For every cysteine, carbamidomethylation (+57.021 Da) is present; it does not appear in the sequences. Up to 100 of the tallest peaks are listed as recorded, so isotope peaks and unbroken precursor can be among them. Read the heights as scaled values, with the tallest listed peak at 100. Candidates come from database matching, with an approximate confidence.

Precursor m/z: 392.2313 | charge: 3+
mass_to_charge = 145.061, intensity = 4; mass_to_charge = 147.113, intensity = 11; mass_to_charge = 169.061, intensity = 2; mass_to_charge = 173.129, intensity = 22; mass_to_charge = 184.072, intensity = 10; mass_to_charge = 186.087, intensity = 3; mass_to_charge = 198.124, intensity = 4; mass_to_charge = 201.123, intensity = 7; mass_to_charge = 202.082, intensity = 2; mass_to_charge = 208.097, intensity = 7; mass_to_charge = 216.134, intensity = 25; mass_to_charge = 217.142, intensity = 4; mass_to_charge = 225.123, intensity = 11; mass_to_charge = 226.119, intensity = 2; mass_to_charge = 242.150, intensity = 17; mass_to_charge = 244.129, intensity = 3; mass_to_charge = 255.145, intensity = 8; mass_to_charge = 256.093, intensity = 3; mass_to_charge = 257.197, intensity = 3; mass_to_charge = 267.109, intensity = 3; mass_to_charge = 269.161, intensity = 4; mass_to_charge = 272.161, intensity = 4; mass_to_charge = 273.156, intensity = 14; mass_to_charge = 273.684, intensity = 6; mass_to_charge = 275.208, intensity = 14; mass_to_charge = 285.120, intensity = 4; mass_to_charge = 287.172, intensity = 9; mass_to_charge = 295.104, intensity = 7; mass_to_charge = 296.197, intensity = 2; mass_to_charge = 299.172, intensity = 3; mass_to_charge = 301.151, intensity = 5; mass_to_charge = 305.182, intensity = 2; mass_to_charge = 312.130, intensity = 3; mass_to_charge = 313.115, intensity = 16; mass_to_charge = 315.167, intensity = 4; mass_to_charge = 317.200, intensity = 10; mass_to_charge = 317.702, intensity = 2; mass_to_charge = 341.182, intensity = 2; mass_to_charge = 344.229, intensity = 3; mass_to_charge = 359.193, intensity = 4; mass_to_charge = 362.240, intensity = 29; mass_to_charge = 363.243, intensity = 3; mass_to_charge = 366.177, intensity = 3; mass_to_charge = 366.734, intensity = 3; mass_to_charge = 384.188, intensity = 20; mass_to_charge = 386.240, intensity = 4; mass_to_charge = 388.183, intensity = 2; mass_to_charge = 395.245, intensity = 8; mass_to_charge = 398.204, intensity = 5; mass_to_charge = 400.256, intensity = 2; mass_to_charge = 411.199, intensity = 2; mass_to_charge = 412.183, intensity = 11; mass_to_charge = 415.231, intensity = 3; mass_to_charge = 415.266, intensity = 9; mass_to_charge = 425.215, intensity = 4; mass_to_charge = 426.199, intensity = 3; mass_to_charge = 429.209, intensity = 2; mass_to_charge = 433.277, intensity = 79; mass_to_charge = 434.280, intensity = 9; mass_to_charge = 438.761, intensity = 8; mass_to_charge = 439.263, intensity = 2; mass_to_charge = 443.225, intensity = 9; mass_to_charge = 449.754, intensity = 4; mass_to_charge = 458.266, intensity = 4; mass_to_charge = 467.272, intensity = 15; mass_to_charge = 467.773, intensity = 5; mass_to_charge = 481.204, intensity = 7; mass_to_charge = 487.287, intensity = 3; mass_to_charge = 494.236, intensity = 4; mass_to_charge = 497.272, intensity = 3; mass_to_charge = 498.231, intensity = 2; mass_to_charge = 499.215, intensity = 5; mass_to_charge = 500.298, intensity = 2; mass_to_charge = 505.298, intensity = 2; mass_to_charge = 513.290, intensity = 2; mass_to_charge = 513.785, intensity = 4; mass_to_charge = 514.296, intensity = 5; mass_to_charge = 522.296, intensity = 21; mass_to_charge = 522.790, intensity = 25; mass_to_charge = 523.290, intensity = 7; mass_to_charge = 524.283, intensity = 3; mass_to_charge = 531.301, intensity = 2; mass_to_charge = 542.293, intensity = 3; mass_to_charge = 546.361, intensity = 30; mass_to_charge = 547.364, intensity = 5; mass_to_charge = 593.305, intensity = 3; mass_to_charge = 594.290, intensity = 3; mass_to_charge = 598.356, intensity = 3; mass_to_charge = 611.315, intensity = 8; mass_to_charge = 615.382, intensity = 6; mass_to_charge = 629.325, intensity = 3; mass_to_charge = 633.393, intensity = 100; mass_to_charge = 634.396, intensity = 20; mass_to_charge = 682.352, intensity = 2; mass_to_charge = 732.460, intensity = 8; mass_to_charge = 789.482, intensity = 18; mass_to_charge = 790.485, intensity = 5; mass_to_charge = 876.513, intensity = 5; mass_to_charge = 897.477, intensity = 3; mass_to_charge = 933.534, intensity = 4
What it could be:
* LQGSGVSLASKK - 99%
Modifications: none
Chemical formula: C50H91N15O17
Monoisotopic mass: 1173.6717 Da
Share of listed intensity explained: 79%
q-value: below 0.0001
Measured neutral mass: 1173.672 Da
Order not shown by the fragments: none
Assignments:
* 145.06 = GS internal
* 147.11 = y1
* 173.13 = SL-CO internal
* 184.07 = GSG-H2O internal
* 186.09 = QG internal
* 198.12 = SK-H2O internal
* 201.12 = SL internal
* 202.08 = GSG internal
* 216.13 = SK internal
* 217.14 = y4++
* 225.12 = b2-NH3
* 226.12 = SGV-H2O internal
* 242.15 = b2
* 244.13 = SGV internal
* 257.20 = y2-H2O
* 269.16 = ASK-H2O internal
* 272.16 = SLA internal
* 273.68 = y5++
* 275.21 = y2
* 287.17 = ASK internal
* 299.17 = b3
* 301.15 = GSGV internal
* 317.20 = y6++
* 317.70 = y6++ M+1
* 344.23 = y3-H2O
* 359.19 = SLAS internal
* 362.24 = y3
* 363.24 = y3 M+1
* 366.73 = y7++
* 386.24 = y8-H2O++
* 395.25 = y8++
* 400.26 = LASK internal
* 415.23 = a5
* 415.27 = y4-H2O
* 425.22 = b5-H2O
* 426.20 = b5-NH3
* 433.28 = y4
* 434.28 = y4 M+1
* 438.76 = y9++
* 439.26 = y9++ M+1
* 443.23 = b5
* 458.27 = y10-H2O++
* 467.27 = y10++
* 467.77 = y10++ M+1
* 514.30 = a6
* 522.30 = y11-H2O++
* 522.79 = y11-NH3++
* 523.29 = y11-NH3++ M+1
* 524.28 = b6-H2O
* 531.30 = y11++
* 542.29 = b6
* 546.36 = y5
* 547.36 = y5 M+1
* 611.32 = b7-H2O
* 615.38 = y6-H2O
* 629.33 = b7
* 633.39 = y6
* 634.40 = y6 M+1
* 732.46 = y7
* 789.48 = y8
* 790.49 = y8 M+1
* 876.51 = y9
* 933.53 = y10

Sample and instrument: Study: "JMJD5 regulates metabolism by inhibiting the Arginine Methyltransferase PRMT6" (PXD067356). Species listed for the study: Homo sapiens and Mus musculus. Sample details: genotype: JMJD5 wild type. Digestion of the proteins employed trypsin. Mass spectrometer Orbitrap Fusion Lumos, fragmentation HCD.